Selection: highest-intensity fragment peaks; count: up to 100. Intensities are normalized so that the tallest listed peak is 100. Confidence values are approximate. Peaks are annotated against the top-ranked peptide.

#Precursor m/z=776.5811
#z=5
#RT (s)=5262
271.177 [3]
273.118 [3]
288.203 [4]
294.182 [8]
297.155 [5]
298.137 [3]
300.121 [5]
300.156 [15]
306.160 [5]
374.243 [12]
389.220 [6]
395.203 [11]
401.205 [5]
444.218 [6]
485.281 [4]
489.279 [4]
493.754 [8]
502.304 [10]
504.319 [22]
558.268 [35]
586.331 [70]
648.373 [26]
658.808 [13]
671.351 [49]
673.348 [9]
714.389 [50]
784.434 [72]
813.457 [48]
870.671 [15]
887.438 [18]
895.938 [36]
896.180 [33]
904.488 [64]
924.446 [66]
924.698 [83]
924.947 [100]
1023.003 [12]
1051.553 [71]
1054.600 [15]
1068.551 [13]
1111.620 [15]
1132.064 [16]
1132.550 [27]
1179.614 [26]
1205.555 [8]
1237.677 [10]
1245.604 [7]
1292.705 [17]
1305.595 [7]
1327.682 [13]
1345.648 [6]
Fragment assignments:
| m/z | ion |
|---|---|
| 395.203 | y3 +YGR |
| 558.268 | y4 +Y |
| 671.351 | y5 +L |
| 784.434 | y6 +L |
| 1068.551 | y8 +HF |
| 1345.648 | y10 +YN |
| 673.348 | y10^2 |
| 1023.003 | y16^2 |
| 1132.064 | y18^2 +SM |
| 1245.604 | y20^2 +VQ |
| 300.156 | b3 +ALD |
| 401.205 | b4 +T |
| 1051.553 | y8-NH3 |
| 374.243 | internal FLL |
Best hit: ALDTTDMERLKDVQSMDELKDVYNHFLLYYGR [90%]
Modified residues: none; Monoisotopic mass: 3877.8655 Da; Intensity explained: 28%; Cleavages seen: 11 of 31; Protein match: Transcription elongation factor SPT6 (Supt6h, Q62383); Taxon: Mus musculus; Observed mass: 3877.869 Da

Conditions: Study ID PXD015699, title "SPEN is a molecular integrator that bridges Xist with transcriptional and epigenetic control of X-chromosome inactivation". Biological source: Mus musculus. Recorded for this sample: material: nuclear extract; extract: GFP-trap immunoprecipitate. Cleavage enzyme: trypsin. The measurements used Q Exactive HF-X as the mass spectrometer and HCD for fragmentation.